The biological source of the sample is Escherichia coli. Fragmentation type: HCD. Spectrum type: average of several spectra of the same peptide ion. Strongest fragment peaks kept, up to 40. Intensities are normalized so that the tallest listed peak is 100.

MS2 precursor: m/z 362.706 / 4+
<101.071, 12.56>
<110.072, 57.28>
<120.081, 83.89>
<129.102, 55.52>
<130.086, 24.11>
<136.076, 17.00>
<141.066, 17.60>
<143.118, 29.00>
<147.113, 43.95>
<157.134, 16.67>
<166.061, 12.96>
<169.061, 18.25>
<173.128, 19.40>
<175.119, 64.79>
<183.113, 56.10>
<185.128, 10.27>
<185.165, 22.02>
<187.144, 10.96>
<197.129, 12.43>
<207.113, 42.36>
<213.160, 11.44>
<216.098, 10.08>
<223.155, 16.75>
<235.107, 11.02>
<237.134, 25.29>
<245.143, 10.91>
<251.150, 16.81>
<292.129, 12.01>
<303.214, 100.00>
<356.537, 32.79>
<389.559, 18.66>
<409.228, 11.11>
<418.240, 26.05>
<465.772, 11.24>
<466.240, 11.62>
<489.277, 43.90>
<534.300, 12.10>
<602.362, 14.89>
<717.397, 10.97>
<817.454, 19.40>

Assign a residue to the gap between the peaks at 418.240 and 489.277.
The gap is 71.037, which matches alanine (A), residue mass 71.037.

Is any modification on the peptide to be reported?
Yes, modified as follows: cyclisation to pyroglutamate on E1.

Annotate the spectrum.
175.12 = y1; 303.21 = y2; 418.24 = y3; 489.28 = y4; 245.14 = y4++; 602.36 = y5; 817.45 = y7; 409.23 = y7++; 465.77 = y8++; 534.30 = y9++; 356.54 = y9+++; 389.56 = y10+++; 169.06 = b2; 141.07 = a2; 157.13 = internal-IA-CO; 185.13 = internal-IA; 185.17 = internal-LV-CO; 213.16 = internal-LV; 216.10 = internal-SQ; 223.16 = internal-HI-CO; 237.13 = internal-VH; 251.15 = internal-HI; 466.24 = internal-HISQ; 101.07 = Q immonium; 110.07 = H immonium

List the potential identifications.
1. E[Glu->pyro-Glu]GLVHISQIADKR | 99%

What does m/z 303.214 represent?
The peak at m/z 303.214 is the ion y2, which here means the last 2 residues (KR), charge 1+.